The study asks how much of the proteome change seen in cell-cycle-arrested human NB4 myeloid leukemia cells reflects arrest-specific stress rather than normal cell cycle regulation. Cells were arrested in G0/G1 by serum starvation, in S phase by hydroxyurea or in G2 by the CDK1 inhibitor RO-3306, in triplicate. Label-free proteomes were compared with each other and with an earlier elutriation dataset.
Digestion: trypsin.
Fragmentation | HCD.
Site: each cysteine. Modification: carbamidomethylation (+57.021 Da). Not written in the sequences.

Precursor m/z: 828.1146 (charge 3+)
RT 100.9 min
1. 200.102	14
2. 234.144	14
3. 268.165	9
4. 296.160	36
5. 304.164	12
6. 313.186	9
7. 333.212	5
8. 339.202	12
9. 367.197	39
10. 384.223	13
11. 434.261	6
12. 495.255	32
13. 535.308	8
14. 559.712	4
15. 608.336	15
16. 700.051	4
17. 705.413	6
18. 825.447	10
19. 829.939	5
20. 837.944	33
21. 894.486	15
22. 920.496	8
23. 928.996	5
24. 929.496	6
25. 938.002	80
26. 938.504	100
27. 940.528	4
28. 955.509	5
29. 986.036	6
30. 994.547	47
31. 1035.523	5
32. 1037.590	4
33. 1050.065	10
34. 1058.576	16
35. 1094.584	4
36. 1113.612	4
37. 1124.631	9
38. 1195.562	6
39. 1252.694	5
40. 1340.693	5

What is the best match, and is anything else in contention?
(-17.03)-QALAQISLPRIICDNTGITTVSK, 0.99

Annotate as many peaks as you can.
200.102: internal-AQ | 234.144: y2 | 268.165: a3 | 296.160: b3 | 313.186: internal-LAQ | 333.212: y3 | 339.202: a4 | 367.197: b4 | 384.223: internal-ALAQ | 434.261: y4 | 495.255: b5 | 535.308: y5 | 608.336: b6 | 705.413: y7 | 829.939: b15-H2O++ | 837.944: y15++ | 894.486: y16++ | 920.496: y9 | 928.996: y17-H2O++ | 929.496: y17-NH3++ | 938.002: y17++ | 938.504: y17++ isotope | 986.036: y18-NH3++ | 994.547: y18++ | 1035.523: y10 | 1050.065: y19-NH3++ | 1058.576: y19++ | 1195.562: y11

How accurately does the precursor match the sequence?
Taking 828.1160 as the calculated m/z, the error equals -1.7 ppm.

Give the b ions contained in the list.
b3, b4, b5 and b6.

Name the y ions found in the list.
y2, y3, y4, y5, y7, y9, y10, y11, y15, y16, y17, y18 and y19.